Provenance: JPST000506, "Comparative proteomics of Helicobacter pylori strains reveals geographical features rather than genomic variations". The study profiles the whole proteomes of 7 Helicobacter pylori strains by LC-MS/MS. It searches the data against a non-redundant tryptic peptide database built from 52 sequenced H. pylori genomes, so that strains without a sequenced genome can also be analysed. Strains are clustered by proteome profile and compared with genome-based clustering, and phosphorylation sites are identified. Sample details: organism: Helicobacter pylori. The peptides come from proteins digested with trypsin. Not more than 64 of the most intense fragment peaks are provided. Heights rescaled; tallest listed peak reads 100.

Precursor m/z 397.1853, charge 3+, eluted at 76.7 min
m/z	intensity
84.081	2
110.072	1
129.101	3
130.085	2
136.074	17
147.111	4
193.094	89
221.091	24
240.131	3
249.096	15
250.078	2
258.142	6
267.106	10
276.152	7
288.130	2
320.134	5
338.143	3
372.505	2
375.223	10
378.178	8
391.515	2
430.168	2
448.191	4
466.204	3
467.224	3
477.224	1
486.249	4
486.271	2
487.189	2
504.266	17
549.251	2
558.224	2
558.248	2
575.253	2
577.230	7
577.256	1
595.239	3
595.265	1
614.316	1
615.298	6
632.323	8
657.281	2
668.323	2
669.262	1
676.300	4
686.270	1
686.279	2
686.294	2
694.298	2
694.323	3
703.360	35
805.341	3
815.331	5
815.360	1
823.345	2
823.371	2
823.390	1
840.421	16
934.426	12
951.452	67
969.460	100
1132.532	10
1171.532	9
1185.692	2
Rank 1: GYEHAQEVEK
Certainty: 0.99
Mods: none | Formula: C51H76N14O19 | Calculated monoisotopic mass: 1188.5411 Da | Observed mass: 1188.534 Da | Order not shown by the fragments: none
Labelled peaks: {"84.081": "Imm-K-NH3", "110.072": "Imm-H", "129.101": "y1-H2O+", "130.085": "y1-NH3+", "136.074": "Imm-Y", "147.111": "y1+", "193.094": "a2+", "221.091": "b2+", "249.096": "internal-EH-H2O", "258.142": "y2-H2O+", "267.106": "internal-EH", "276.152": "y2+", "320.134": "internal-EHA-H2O", "338.143": "internal-EHA", "375.223": "y3+", "378.178": "y9+++", "391.515": "precursor-NH3+++", "430.168": "internal-YEH", "466.204": "internal-EHAQ", "486.249": "y4-H2O+", "487.189": "b4+", "504.266": "y4+", "558.224": "b5+", "558.248": "y9-NH3++", "614.316": "y5-H2O+", "615.298": "y5-NH3+", "632.323": "y5+", "669.262": "b6-NH3+", "686.294": "b6+", "703.360": "y6+", "815.331": "b7+", "823.390": "y7-NH3+", "840.421": "y7+", "951.452": "y8-H2O+", "969.460": "y8+", "1132.532": "y9+"}